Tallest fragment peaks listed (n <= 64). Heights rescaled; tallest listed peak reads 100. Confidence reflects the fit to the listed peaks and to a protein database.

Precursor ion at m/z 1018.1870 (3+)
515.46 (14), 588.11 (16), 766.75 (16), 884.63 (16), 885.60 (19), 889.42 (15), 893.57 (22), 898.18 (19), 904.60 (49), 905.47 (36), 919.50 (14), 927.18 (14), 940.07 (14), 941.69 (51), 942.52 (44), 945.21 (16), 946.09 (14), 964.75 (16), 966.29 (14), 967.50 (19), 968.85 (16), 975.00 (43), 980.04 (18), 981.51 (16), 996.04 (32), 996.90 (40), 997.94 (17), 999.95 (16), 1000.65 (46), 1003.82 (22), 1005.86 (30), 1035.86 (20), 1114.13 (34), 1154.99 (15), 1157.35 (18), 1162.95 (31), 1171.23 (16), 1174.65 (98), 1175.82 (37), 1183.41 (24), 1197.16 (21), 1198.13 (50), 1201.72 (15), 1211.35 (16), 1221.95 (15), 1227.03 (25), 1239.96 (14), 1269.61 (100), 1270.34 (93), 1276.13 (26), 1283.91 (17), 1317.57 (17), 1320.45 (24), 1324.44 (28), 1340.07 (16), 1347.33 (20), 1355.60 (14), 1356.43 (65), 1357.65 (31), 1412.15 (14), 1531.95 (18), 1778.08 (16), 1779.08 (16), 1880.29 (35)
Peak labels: {"1269.61": "b23++", "1174.65": "y11", "1000.65": "y18++", "1175.82": "y11 iso1", "1162.95": "b21++", "1531.95": "b14", "1211.35": "b22-H2O++", "766.75": "b14++", "1779.08": "b16 iso1", "588.11": "y11++", "1778.08": "b16", "889.42": "b16++", "927.18": "y17-H2O++", "940.07": "b17++", "515.46": "y5"}
Shortlist:
#1 LVIAN[+0.9840]ALIEDEGEYVFTPDAYNVPLSAK (prob. 45%)

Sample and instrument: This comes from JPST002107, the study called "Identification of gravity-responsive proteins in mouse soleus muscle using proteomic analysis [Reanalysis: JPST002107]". Source organism: Mus musculus. Peptides were produced with trypsin as the protease. Which instrument and fragmentation? LTQ Orbitrap Elite and CID. Low-resolution MS/MS; allow 0.5 m/z on fragment masses.